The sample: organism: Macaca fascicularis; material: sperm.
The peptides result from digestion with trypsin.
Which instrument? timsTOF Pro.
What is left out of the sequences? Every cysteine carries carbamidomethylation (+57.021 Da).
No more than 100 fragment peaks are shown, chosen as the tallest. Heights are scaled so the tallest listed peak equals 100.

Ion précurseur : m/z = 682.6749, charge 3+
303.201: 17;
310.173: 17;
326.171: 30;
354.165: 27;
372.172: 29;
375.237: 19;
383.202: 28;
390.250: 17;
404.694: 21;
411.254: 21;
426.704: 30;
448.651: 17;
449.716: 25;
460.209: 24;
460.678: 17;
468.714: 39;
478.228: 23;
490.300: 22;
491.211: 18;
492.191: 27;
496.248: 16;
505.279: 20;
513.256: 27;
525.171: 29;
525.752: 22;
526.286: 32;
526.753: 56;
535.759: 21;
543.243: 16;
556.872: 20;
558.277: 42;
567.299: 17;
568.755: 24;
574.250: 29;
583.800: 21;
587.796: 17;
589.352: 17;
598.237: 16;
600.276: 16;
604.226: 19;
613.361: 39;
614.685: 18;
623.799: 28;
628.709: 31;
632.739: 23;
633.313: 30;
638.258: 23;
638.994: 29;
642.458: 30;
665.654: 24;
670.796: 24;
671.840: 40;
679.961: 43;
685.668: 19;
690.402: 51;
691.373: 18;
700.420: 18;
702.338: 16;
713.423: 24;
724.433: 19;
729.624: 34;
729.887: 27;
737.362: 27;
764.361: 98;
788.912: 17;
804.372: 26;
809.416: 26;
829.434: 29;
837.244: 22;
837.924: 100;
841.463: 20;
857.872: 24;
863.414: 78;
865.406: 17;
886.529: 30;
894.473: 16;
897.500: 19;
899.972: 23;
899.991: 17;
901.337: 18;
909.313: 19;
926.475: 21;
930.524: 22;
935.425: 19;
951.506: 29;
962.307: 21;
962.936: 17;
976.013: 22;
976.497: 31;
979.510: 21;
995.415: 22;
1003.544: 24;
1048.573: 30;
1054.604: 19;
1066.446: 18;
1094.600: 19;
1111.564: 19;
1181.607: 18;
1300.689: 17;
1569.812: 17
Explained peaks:
375.237: y3+ +ISR
633.313: y5+ +EE
764.361: y6+ +M
863.414: y7+ +V
976.497: y8+ +L
809.416: y13++
837.924: y14++ +G
894.473: y15++ +L
535.759: b11++
574.250: b7-H2O+
526.753: b11-H2O++
Proposed sequence: GGSGLGYLEHVLVMEEISR (confidence 90%)
PTMs: none | Mass error: -10.9 ppm | Bond coverage: 8 of 18 | Measured neutral mass: 2045.003 Da | Peptide ends: one end was not made by the enzyme | Residues whose order the peaks leave open: G1-G4, Y7-V11, I17-R19